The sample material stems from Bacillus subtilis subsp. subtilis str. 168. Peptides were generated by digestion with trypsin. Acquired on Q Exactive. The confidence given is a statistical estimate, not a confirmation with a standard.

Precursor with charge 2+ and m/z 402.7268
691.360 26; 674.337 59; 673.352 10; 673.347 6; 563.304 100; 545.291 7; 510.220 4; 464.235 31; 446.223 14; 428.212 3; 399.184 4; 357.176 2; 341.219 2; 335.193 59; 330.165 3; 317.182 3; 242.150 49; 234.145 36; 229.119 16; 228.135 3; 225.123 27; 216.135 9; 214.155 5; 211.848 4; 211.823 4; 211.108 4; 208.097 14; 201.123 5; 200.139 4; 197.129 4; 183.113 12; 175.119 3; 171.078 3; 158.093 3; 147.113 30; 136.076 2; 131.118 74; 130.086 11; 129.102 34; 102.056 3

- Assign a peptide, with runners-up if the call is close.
  LQVETSK
Estimated confidence: very high
Other possibilities: none

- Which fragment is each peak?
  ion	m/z
immonium E	102.056
y1-18	129.102
y1-17	130.086
y1	147.113
internal QV-28	200.139
internal VE-28	201.123
internal VE-18	211.108
a2	214.155
y2-18	216.135
b2-17	225.123
internal QV	228.135
internal VE	229.119
y2	234.145
b2	242.150
y3-18	317.182
internal VET	330.165
y3	335.193
b3	341.219
internal QVE	357.176
y4-18	446.223
y4	464.235
y5-18	545.291
y5	563.304
y6-18	673.352
y6-17	674.337
y6	691.360

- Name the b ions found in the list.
  b2 and b3.

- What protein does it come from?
  Uncharacterized protein YqaP (yqaP, P45913), residues 212 to 218.

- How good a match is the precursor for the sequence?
  The deviation from the calculated m/z of 402.7267 is +0.2 ppm.